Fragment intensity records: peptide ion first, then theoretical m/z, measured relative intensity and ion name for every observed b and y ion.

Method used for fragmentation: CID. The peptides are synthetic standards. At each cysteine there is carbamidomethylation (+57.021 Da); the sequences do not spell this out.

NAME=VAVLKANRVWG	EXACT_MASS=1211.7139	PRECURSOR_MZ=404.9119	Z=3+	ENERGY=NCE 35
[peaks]
171.11;12% b2
270.18;2% b3
291.70;1% b6++
348.72;4% b7++
351.69;1% y6++
361.19;1% y3
383.27;4% b4
415.74;3% y7++
472.28;20% y8++
476.31;2% b9++
521.81;100% y9++
557.33;39% y10++
569.35;10% b10++
702.37;1% y6
$$$$

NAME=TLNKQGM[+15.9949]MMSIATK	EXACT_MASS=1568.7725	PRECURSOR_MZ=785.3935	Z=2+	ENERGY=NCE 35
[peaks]
248.16;7% y2
319.20;20% y3
329.18;13% b3
432.28;7% y4
457.28;20% b4
519.31;13% y5
526.24;7% b9++
557.26;13% y10++
585.34;47% b5
621.31;40% y11++
626.30;13% b11++
642.36;13% b6
650.35;13% y6
661.82;13% b12++
678.33;100% y12++
712.34;20% b13++
734.87;13% y13++
928.43;20% y8
985.45;100% y9
1051.47;7% b9
1113.51;80% y10
1241.61;13% y11
1251.59;20% b11
1322.63;20% b12
1355.65;7% y12
1423.67;13% b13
$$$$

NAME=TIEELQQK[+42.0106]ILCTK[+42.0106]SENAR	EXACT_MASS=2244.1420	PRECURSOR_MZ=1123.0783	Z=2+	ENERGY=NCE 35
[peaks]
360.20;6% y3
473.22;3% b4
489.24;8% y4
560.77;1% y9++
576.27;33% y5
586.31;4% b5
617.32;1% y10++
699.87;1% b11++
714.37;4% b6
746.38;27% y6
750.39;1% b12++
766.40;2% y12++
830.43;5% y13++
835.45;2% b13++
842.43;7% b7
847.43;51% y7
878.96;3% b14++
886.97;3% y14++
943.48;2% b15++
951.49;4% y15++
1007.46;100% y8
1012.53;19% b8
1016.01;7% y16++
1036.02;1% b17++
1125.61;3% b9
1233.63;31% y10
1238.70;41% b10
1398.73;12% b11
1403.73;20% y11
1499.78;5% b12
1531.79;13% y12
1659.85;7% y13
1669.88;8% b13
1756.91;4% b14
1772.93;3% y14
1885.96;3% b15
2000.00;3% b16
$$$$

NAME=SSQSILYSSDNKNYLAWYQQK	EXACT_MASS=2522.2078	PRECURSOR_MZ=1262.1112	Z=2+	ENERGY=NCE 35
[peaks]
390.16;2% b4
403.23;4% y3
503.25;3% b5
566.29;38% y4
616.33;5% b6
671.35;1% y10++
752.37;58% y5
779.39;9% b7
794.37;2% b14++
823.41;57% y6
850.91;2% b15++
866.43;6% b8
872.92;4% y14++
886.43;3% b16++
936.49;34% y7
953.46;2% b9
954.45;15% y15++
979.47;5% b17++
1010.99;22% y16++
1061.00;3% b18++
1067.53;11% y17++
1068.48;10% b10
1099.56;22% y8
1111.05;20% y18++
1125.03;4% b19++
1175.08;8% y19++
1182.53;6% b11
1189.06;8% b20++
1213.60;51% y9
1218.60;7% y20++
1310.62;4% b12
1341.69;19% y10
1424.67;11% b13
1455.74;89% y11
1570.76;25% y12
1587.73;24% b14
1657.80;50% y13
1700.81;47% b15
1744.83;100% y14
1771.85;50% b16
1907.89;61% y15
1957.93;42% b17
$$$$

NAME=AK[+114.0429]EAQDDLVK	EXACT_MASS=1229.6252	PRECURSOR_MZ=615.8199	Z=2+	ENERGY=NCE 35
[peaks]
246.18;3% y2
314.18;23% b2
359.27;9% y3
436.69;1% b7++
443.22;34% b3
459.23;1% y8++
474.29;17% y4
493.23;6% b8++
514.26;15% b4
542.77;3% b9++
580.30;27% y9++
589.32;19% y5
642.32;8% b5
717.38;19% y6
757.35;13% b6
788.41;63% y7
872.37;9% b7
917.46;100% y8
985.46;10% b8
1084.53;23% b9
$$$$

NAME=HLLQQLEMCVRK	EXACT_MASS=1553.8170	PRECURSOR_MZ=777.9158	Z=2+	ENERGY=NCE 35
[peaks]
251.15;36% b2
303.21;6% y2
364.23;15% b3
402.28;6% y3
431.74;2% b7++
468.24;4% y7++
492.29;17% b4
497.26;4% b8++
532.27;8% y8++
562.31;25% y4
577.28;4% b9++
596.30;6% y9++
620.35;23% b5
652.84;43% y10++
693.35;58% y5
704.86;77% b11++
709.39;57% y11++
733.44;34% b6
822.40;34% y6
862.48;28% b7
935.48;30% y7
993.52;19% b8
1063.54;43% y8
1153.55;4% b9
1191.60;49% y9
1252.62;11% b10
1304.68;100% y10
1408.72;4% b11
1417.77;6% y11
$$$$

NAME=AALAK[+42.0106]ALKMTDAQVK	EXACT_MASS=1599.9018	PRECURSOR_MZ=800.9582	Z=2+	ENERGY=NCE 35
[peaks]
246.18;8% y2
256.17;2% b3
327.20;5% b4
341.22;6% b7++
374.24;4% y3
405.27;2% b8++
445.28;58% y4
497.31;12% b5
517.29;6% y9++
521.31;6% b10++
552.81;4% y10++
560.30;13% y5
568.35;27% b6
578.82;18% b11++
614.34;13% b12++
637.86;11% y11++
661.35;19% y6
673.38;22% y12++
678.37;14% b13++
681.43;37% b7
727.91;49% b14++
729.92;31% y13++
765.44;17% y14++
792.39;100% y7
809.52;11% b8
920.49;43% y8
940.56;25% b9
1033.57;38% y9
1041.61;22% b10
1104.61;40% y10
1156.64;72% b11
1227.68;9% b12
1274.71;10% y11
1345.75;6% y12
1355.74;16% b13
1454.80;23% b14
$$$$

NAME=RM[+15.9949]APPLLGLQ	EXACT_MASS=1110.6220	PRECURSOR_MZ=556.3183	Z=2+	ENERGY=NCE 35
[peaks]
260.16;7% y2
304.14;1% b2
317.18;23% y3
375.18;12% b3
398.23;1% b7++
426.74;25% b8++
430.27;29% y4
472.23;2% b4
483.28;100% b9++
640.40;1% y6
682.37;33% b6
737.46;12% y7
795.45;62% b7
808.49;2% y8
852.48;21% b8
965.56;74% b9
$$$$

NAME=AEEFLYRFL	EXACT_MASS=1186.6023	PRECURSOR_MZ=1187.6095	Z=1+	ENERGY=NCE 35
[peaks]
435.27;3% y3
477.20;4% b4
590.28;6% b5
598.33;5% y4
711.42;5% y5
753.35;6% b6
858.49;76% y6
909.45;45% b7
987.53;100% y7
1056.51;15% b8
1116.57;1% y8
$$$$

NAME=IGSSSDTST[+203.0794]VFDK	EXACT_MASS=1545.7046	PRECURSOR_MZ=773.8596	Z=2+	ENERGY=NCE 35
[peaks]
258.14;18% b3
262.14;20% y2
345.18;11% b4
409.21;97% y3
432.21;10% b5
508.28;47% y4
547.24;72% b6
601.77;6% y9++
645.29;32% y10++
648.28;21% b7
688.81;11% y11++
717.32;24% y12++
735.32;12% b8
812.40;28% y5
899.44;69% y6
1000.48;100% y7
1039.44;4% b9
1115.51;60% y8
1138.51;13% b10
1202.54;51% y9
1285.58;9% b11
1289.57;20% y10
1376.61;6% y11
1400.61;15% b12
1433.63;10% y12
$$$$

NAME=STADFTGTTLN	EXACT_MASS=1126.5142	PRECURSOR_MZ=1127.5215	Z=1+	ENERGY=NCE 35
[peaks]
505.26;8% y5
522.22;4% b5
606.31;18% y6
623.27;6% b6
680.29;4% b7
753.38;14% y7
781.34;22% b8
868.40;6% y8
882.38;33% b9
939.44;10% y9
995.47;100% b10
$$$$

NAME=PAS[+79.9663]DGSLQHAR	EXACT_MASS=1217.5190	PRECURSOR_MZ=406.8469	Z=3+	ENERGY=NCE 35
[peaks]
169.10;16% b2
175.12;12% y1
192.11;9% y3++
246.16;19% y2
256.14;3% y4++
312.68;12% y5++
336.10;12% b3
356.20;6% y6++
383.21;62% y3
384.71;100% y7++
442.22;25% y8++
451.12;19% b4
487.19;12% b9++
508.14;6% b5
511.27;34% y4
522.71;22% b10++
525.72;22% y9++
561.24;22% y10++
595.18;9% b6
624.36;3% y5
$$$$

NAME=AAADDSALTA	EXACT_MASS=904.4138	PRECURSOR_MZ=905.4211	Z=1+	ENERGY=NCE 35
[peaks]
329.15;1% b4
444.17;8% b5
462.26;2% y5
531.20;7% b6
602.24;26% b7
692.31;2% y7
715.33;100% b8
763.35;5% y8
816.37;87% b9
$$$$